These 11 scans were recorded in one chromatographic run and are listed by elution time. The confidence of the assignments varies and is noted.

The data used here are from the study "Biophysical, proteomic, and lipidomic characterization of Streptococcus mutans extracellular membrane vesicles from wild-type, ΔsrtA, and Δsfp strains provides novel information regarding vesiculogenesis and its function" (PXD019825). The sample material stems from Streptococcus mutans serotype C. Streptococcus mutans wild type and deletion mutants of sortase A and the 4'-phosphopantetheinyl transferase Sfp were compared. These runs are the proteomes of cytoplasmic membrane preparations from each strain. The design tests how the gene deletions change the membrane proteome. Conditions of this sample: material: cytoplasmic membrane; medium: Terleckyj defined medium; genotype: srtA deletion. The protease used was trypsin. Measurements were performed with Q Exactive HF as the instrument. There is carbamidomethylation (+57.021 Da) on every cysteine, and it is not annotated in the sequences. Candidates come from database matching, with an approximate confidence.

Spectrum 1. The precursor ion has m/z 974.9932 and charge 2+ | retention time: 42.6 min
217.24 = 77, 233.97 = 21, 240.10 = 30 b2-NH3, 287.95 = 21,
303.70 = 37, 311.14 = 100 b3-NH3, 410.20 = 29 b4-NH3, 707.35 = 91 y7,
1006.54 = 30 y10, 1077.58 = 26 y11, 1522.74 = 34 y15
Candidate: QQAVTESQASLVTTSEAAK
Match confidence: uncertain, 60%
Other possibilities: none
Observed mass: 1947.972 Da

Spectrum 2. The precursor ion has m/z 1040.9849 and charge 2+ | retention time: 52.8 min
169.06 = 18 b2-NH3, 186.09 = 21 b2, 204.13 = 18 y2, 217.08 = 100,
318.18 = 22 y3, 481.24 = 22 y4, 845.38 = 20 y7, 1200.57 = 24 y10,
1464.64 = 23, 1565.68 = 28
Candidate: GQSATATYTNLQNSYYNGK
Match confidence: probable, 90%
Other possibilities: none
Monoisotopic mass: 2079.9498 Da | Observed mass: 2079.955 Da

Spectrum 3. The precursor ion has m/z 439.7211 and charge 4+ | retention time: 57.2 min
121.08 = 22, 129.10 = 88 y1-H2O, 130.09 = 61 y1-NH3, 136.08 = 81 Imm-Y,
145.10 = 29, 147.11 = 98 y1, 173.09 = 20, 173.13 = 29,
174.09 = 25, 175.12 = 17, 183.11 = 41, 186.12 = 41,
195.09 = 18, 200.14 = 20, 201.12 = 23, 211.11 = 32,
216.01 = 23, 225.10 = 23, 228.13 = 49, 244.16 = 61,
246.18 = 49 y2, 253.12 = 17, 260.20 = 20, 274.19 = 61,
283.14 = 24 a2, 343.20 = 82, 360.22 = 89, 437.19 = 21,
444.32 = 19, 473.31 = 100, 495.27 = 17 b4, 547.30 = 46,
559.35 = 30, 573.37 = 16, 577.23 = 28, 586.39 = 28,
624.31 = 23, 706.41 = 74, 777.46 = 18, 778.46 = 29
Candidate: FYIATVGNNSEDAQVK
Match confidence: uncertain, 60%
Other possibilities: VQFTEM[Oxidation]GVDGMLTAIK [outside chance, 15%]
Observed mass: 1754.855 Da

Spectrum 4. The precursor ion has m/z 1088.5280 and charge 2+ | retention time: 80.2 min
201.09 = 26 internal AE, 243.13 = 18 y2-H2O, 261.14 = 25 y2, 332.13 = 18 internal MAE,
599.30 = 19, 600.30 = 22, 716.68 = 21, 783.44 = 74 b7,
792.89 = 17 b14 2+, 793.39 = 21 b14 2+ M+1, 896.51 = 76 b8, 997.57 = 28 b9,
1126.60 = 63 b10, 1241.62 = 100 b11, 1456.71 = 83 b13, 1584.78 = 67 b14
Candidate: IVIRDGEITEDSQQMAELE
Match confidence: probable, 90%
Other possibilities: none
Monoisotopic mass: 2175.0365 Da | Protein match: ABC transporter ATP-binding protein (IGS65_003820, A0AAX1K4E5) | Taxon: Streptococcus mutans | Observed mass: 2175.041 Da

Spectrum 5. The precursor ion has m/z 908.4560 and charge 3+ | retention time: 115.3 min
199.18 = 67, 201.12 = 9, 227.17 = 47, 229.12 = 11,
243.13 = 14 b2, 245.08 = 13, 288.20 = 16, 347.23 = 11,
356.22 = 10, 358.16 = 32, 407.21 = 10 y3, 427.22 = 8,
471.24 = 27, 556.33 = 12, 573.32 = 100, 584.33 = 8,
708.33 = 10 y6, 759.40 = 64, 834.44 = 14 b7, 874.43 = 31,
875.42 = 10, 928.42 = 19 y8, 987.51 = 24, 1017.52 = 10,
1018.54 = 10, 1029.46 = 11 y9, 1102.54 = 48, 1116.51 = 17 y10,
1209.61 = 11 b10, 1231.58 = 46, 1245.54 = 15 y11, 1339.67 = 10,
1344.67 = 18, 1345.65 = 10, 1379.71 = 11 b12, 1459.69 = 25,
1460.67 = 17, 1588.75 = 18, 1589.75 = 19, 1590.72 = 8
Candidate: IENNHLLLFDLGVESTGYVSDMTR
Match confidence: probable, 90%
Other possibilities: none
Monoisotopic mass: 2722.3272 Da | Observed mass: 2722.346 Da
Probable second peptide in the scan: LLEDLEDLDWPESIK, 2+, precursor 907.96. Ions: b2 227.17, y3 347.23, b3 356.22, b4 471.24, y5 573.32, b5 584.33, y6 759.40, y7 874.43, y8 987.51, y9 1102.54, y10 1231.58, y11 1344.67, y12 1459.69

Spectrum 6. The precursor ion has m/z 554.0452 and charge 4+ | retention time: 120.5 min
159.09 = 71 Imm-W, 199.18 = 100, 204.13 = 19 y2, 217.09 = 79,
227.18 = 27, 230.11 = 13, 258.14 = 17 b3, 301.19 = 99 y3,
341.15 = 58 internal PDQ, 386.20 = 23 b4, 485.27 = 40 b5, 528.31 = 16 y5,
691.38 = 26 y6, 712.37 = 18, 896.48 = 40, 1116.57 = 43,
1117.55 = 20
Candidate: SGIQVIADWVPDQIYNLPGK
Match confidence: probable, 90%
Other possibilities: none
Monoisotopic mass: 2212.1528 Da | Protein match: Glucosyltransferase-S (gtfD, P49331) | Taxon: Streptococcus mutans | Observed mass: 2212.152 Da

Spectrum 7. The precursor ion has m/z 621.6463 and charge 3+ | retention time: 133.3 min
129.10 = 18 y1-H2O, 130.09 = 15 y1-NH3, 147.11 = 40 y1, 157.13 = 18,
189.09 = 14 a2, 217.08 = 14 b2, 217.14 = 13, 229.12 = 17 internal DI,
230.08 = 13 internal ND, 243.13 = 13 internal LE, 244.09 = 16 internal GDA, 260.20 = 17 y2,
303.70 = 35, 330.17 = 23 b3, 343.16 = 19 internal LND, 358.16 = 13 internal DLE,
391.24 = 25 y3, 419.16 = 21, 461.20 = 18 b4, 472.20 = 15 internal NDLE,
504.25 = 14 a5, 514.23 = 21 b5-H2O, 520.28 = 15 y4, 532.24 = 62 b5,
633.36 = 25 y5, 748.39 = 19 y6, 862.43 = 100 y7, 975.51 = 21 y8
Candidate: TDIMAIGDALNDLEMLK
Match confidence: secure, 99%
Other possibilities: none
Monoisotopic mass: 1861.9165 Da | Protein match: Cof-type HAD-IIB family hydrolase (IGS65_005730, A0AAX1K0Z1) | Taxon: Streptococcus mutans | Observed mass: 1861.917 Da

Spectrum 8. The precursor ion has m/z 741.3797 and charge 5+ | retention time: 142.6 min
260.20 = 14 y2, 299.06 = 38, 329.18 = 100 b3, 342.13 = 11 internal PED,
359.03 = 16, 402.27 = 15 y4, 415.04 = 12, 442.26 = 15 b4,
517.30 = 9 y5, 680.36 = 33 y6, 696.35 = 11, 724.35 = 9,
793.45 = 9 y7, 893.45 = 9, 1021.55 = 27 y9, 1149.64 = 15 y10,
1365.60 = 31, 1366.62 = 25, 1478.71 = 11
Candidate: TNLLPEDTISLHDIEDLNYEDIKDLLYDAALK
Match confidence: probable, 90%
Other possibilities: none
Monoisotopic mass: 3701.8564 Da | Protein match: Protein translocase subunit SecA (secA, Q8DSF0) | Taxon: Streptococcus mutans | Observed mass: 3701.862 Da

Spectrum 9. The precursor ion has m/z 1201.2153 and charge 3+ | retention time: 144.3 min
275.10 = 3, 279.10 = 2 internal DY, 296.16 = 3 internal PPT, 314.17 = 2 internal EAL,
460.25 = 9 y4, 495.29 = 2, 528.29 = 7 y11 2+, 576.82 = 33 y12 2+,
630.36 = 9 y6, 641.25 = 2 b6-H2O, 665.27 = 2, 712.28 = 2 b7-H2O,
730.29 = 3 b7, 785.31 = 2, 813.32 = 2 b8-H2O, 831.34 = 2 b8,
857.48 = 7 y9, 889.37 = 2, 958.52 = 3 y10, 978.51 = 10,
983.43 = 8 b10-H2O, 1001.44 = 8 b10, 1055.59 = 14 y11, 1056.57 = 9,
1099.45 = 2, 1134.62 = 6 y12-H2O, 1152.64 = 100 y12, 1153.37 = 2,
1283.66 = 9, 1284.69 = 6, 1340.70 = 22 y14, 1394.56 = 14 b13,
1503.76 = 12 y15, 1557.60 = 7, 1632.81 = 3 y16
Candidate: ELGDDEATGIDYDYVEALEYGMPPTGGLGIGIDR
Match confidence: probable, 90%
Other possibilities: none
Monoisotopic mass: 3600.6454 Da | Protein match: Lysine--tRNA ligase (lysS, Q8DUW8) | Taxon: Streptococcus mutans | Observed mass: 3600.624 Da

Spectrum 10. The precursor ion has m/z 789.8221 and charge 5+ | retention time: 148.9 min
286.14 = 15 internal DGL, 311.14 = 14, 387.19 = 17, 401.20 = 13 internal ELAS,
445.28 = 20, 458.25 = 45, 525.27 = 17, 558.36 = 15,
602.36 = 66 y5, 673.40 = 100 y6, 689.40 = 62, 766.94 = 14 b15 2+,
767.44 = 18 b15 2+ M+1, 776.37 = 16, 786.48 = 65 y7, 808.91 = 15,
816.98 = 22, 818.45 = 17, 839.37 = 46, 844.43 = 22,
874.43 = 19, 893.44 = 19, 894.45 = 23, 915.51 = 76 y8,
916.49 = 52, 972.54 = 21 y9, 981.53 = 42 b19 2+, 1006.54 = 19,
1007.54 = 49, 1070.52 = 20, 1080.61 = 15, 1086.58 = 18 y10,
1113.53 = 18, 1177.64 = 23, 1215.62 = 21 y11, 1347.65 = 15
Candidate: DKLGSPLARPIVDGLVSDQLTYFLMENGELASNLIR
Match confidence: uncertain, 60%
Other possibilities: none
Observed mass: 3944.074 Da

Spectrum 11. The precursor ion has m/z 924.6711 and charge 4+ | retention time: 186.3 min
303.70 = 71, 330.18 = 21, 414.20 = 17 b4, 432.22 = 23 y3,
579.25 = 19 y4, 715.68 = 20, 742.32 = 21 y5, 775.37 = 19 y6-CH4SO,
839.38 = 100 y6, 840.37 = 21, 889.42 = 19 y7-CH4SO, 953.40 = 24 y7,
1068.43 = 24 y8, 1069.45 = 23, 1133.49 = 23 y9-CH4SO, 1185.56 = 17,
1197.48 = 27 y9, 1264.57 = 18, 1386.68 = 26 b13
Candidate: EVNAESALKEVTDMFVTLFENMEDNPYM[Oxidation]QER
Match confidence: probable, 90%
Other possibilities: none
Monoisotopic mass: 3694.6477 Da | Protein match: Phosphoenolpyruvate-protein phosphotransferase (ptsI, P45595) | Taxon: Streptococcus mutans | Observed mass: 3694.655 Da